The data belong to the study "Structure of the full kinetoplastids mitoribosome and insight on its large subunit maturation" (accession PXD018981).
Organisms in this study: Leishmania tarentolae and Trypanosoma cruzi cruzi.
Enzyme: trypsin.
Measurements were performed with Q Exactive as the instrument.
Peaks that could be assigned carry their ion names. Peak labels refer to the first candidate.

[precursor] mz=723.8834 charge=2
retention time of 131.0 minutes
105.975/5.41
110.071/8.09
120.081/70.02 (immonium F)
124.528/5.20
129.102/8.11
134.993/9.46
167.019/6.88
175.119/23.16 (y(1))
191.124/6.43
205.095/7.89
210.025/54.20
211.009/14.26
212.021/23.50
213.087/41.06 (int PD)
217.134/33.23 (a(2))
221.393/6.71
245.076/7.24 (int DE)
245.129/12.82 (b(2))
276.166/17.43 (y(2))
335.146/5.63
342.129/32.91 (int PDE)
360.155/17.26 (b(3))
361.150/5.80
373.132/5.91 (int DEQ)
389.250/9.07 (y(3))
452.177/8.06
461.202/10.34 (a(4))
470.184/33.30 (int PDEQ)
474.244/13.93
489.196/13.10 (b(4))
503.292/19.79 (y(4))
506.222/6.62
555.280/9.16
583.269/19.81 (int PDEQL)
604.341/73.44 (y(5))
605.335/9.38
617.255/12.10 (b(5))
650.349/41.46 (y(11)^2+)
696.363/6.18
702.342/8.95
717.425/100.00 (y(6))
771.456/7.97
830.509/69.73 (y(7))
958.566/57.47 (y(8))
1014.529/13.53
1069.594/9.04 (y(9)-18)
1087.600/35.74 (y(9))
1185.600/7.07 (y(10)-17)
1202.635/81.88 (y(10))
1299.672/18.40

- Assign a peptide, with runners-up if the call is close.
  1) FPDEQLLTNLTR - 99%

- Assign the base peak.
  The signal at m/z 717.425 is annotated y(6): the last 6 residues (LTNLTR), charge 1+.

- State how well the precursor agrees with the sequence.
  Against the calculated m/z of 723.8830, the error is +0.6 ppm.

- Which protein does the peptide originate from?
  Putative Mitochondrial ribosomal protein S18 (C3747_57g66, A0A2V2WV26, Trypanosoma cruzi), residues 71 to 82 (shared; other genes: 2).

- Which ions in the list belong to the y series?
  y1, y2, y3, y4, y5, y6, y7, y8, y9, y10 and y11.